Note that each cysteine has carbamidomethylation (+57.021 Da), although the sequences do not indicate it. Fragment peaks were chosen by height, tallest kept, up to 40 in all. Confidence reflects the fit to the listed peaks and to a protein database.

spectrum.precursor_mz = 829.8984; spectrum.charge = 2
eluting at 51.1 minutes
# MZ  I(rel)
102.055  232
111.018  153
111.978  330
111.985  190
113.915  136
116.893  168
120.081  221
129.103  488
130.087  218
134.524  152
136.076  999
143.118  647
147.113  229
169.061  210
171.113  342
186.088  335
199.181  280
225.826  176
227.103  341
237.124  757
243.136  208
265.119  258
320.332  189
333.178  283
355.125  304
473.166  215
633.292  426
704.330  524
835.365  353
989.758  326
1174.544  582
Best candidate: GIANEPEIMANWGEK 99%
Mods: none
Chemical formula: C72H111N19O24S
Calculated monoisotopic mass: 1657.7770 Da
Intensity explained: 42%
Bonds covered: 7 of 14
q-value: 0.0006
From protein: TPR protein (TPE_0219, S5ZRQ4)
Location: 16-30
Measured neutral mass: 1657.782 Da
Fragment annotation:
147.113	y1
333.178	y3
633.292	y5
704.330	y6
835.365	y7
1174.544	y10
171.113	b2
129.103	y1-H2O
130.087	y1-NH3
143.118	a2
102.055	Imm-E

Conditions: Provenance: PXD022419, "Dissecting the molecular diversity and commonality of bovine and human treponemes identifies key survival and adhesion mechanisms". Conditions of this sample: organism: Treponema pedis; material: cell pellet. The digestion used trypsin. The instrument in this experiment was Q Exactive.